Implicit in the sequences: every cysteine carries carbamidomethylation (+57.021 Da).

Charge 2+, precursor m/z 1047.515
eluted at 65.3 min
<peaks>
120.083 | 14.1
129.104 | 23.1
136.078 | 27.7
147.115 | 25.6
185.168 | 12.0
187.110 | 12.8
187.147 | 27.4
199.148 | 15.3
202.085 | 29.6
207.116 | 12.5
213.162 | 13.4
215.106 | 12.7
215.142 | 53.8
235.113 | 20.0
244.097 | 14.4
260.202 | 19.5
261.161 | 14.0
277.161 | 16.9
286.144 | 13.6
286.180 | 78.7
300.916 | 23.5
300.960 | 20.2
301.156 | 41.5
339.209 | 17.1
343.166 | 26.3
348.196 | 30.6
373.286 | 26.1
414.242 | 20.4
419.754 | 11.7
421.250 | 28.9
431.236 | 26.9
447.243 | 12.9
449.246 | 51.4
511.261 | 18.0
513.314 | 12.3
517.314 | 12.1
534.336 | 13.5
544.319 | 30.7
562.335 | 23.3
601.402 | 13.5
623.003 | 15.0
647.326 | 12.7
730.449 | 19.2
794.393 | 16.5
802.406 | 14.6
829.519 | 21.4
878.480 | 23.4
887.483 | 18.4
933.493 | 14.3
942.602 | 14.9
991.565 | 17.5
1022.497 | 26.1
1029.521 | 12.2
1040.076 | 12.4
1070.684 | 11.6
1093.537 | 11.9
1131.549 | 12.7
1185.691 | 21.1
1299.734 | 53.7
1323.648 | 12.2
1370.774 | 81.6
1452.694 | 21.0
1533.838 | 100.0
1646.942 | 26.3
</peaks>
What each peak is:
y1 +K: 147.115
y2 +N: 261.161
y3 +W: 447.243
y5 +AE: 647.326
y6 +F: 794.393
y8 +EV: 1022.497
y9 +A: 1093.537
y11 +ET: 1323.648
y12 +E: 1452.694
b2 +DV: 215.106
b3 +A: 286.144
b4 +G: 343.166
y1-H2O: 129.104
a2: 187.110
imm. F: 120.083
Candidates, best first:
* DVAGLSVEETAEVFAEWNK: 90%
PTMs: none; Elemental formula: C93H140N22O33; Monoisotopic mass: 2092.9953 Da; Explained intensity: 17%; Source protein: 6-phosphogluconate dehydrogenase, decarboxylating (gndA, A0AAW9K7Q2); Position in protein: 207-225; Order not fixed by the main ion series: D1-V2, L5-V7, E9-T10, E12-V13, A15-E16
Probable second peptide in the scan: TLAYLYANDQLVEEVLLK (2+), giving b2 215.142, y2 260.202, b3 286.180, y3 373.286, b4 449.246, b5 562.335, y5 601.402, y6 730.449, y7 829.519, y8 942.602, y10 1185.691, y11 1299.734, y12 1370.774, y13 1533.838

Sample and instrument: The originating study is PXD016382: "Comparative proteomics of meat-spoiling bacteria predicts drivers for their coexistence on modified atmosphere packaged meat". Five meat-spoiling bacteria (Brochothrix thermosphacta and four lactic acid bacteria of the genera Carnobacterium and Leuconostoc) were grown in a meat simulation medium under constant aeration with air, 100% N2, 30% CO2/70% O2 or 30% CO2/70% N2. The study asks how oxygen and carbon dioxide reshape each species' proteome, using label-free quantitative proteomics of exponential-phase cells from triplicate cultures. Recorded for this sample: material: bacterial cells; medium: meat simulation medium; time: exponential growth phase. The digesting enzyme was trypsin. Tandem mass spectra were obtained on Q Exactive HF-X by means of HCD fragmentation.